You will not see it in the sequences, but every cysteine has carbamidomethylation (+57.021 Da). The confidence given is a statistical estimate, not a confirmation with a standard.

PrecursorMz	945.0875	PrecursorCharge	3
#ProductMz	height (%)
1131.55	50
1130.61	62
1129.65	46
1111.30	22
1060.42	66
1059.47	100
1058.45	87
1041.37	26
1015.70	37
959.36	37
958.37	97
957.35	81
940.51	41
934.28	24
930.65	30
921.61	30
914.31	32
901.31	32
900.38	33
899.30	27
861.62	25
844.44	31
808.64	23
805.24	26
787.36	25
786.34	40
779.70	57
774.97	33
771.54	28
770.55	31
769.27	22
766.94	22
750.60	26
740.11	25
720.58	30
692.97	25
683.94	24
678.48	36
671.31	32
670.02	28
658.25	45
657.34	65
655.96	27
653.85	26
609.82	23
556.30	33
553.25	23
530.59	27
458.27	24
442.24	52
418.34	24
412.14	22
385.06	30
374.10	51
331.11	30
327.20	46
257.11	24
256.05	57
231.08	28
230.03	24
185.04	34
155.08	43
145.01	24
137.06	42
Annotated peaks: 155.08 (y1 +K(+8.01)); 256.05 (y2 +T); 327.20 (y3 +A); 442.24 (y4 +D); 657.34 (y6 +SQ); 786.34 (y7 +E); 900.38 (y8 +N); 957.35 (y9 +G); 1058.45 (y10 +T); 1129.65 (y21²⁺); 145.01 (b2 +GS); 374.10 (b4 +QT); 805.24 (b8); 553.25 (y5-NH3); 769.27 (y7-NH3); 1041.37 (y10-NH3); 787.36 (y7 iso1)
Call: GSQTTTNDSK(+8.01)EESTTEATGNESQDATK(+8.01)
Confidence: 0.99
Alternatives: none
Calculated mass: 2832.2352 Da
Protein: Nucleoporin NUP2 (NUP2, P32499)
Protein positions: 560-586
Order taken from the database: G1-S2, Q3-T4, N7-D8, S9-A17, S22-Q23

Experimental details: Sample: Saccharomyces cerevisiae. Sample details: material: chromatin fraction. Peptides were generated by digestion with trypsin. The peptide ions were fragmented by HCD; the mass spectrometer was Orbitrap Fusion. The fragment scans are low resolution (about ±0.5 m/z).